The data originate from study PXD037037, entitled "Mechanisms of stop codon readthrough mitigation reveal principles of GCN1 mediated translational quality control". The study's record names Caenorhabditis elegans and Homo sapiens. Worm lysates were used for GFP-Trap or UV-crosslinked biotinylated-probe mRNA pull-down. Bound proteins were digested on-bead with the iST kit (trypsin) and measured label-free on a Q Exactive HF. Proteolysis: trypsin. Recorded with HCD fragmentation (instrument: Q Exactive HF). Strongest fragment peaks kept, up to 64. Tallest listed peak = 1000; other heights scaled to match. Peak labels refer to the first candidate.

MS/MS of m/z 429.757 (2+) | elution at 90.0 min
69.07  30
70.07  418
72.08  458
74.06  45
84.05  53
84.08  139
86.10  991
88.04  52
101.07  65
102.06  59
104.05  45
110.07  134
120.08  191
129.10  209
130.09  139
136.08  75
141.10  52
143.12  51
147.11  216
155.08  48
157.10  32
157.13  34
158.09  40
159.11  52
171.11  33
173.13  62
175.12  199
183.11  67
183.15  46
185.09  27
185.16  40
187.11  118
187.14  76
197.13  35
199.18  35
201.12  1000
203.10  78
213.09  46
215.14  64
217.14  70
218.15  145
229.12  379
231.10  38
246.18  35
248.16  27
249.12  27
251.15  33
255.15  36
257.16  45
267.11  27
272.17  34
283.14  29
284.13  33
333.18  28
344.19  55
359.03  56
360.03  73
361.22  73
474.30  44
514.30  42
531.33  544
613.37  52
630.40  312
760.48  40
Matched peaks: y(1) = 175.12; y(3) = 361.22; y(4) = 474.30; y(5) = 531.33; y(6) = 630.40; b(2) = 229.12; y(1)-NH3 = 158.09; y(2)-NH3 = 257.16; y(3)-NH3 = 344.19; y(5)-NH3 = 514.30; y(6)-NH3 = 613.37; a(1) = 88.04; a(2) = 201.12; VG-CO internal = 129.10; GL-CO internal = 143.12; VG internal = 157.10; SV-CO internal = 159.11; GL internal = 171.11; SV internal = 187.11; V immonium = 72.08; L/I immonium = 86.10
Peptide: DLVGLSVR (prob. 99%)
Explained intensity: 61% | Bonds covered: 5 of 7 | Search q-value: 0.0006